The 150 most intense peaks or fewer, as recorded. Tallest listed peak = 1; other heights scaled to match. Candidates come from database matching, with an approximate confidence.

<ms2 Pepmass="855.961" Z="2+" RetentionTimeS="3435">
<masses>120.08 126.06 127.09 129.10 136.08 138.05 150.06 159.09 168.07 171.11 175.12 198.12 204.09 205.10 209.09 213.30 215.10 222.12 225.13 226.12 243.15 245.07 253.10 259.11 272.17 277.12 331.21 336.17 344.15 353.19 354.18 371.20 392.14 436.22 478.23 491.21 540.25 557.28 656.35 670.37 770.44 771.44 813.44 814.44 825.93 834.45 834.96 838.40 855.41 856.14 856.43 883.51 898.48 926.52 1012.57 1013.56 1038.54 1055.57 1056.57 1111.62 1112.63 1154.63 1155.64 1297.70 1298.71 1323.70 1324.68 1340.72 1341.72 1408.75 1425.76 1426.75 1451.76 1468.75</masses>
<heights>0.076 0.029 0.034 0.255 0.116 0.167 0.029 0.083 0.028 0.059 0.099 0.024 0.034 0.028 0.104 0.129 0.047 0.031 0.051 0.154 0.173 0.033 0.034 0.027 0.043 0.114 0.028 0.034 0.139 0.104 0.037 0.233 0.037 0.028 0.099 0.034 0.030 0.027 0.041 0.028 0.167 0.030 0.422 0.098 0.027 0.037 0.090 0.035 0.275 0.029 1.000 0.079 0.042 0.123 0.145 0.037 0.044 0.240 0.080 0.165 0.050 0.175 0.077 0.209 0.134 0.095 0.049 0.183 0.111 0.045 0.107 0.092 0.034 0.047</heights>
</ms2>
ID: NKQWVEIPK(carb)C(cam)IPR - 85%
Modifications: carbamylation on K9 and carbamidomethylation on C10; Share of listed intensity explained: 37%; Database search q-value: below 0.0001; Source protein: Sushi, von Willebrand factor type A, EGF and pentraxin domain-containing protein 1 (DPMN_153624, A0A9D4J685); Residues: 251-263; Protein's organism: Dreissena polymorpha; Order not shown by the fragments: N1-K2, P8-I11
Annotation: imm. W = 159.09 | y1 = 175.12 | b2-H2O = 225.13 | b2-NH3 = 226.12 | b2 = 243.15 | y2 = 272.17 | b3-H2O = 353.19 | b3-NH3 = 354.18 | b3 = 371.20 | b4-NH3 = 540.25 | b4 = 557.28 | b5 = 656.35 | y6 = 813.44 | y6 isotope = 814.44 | b7 = 898.48 | y7 = 926.52 | y8-NH3 = 1038.54 | y8 = 1055.57 | y8 isotope = 1056.57 | y9 = 1154.63 | y9 isotope = 1155.64 | y10-NH3 = 1323.70 | y10 = 1340.72 | y10 isotope = 1341.72

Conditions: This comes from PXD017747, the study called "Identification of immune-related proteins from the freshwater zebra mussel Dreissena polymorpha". Biological source: Dreissena polymorpha. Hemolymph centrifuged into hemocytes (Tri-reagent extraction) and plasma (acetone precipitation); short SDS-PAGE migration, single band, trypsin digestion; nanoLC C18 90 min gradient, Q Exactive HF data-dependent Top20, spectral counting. The protease used was trypsin. Acquisition was done on Q Exactive HF.